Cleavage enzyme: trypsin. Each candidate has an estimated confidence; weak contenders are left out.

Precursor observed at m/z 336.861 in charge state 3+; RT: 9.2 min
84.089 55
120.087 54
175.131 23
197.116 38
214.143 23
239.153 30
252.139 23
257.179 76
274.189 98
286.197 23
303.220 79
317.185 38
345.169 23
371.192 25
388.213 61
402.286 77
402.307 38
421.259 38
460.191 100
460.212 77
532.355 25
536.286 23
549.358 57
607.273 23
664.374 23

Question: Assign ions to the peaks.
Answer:
303.220: y2
402.286: y3
549.358: y4
664.374: y5
345.169: b3
460.191: b4
607.273: b5

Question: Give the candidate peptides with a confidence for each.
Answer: RGMDFVRK (good, 90%)

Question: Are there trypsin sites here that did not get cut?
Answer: 2 missed: after R1 and R7.

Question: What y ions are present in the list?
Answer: y2, y3, y4 and y5.

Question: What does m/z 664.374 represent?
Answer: m/z 664.374, ion y5, the last 5 residues (DFVRK), charge 1+.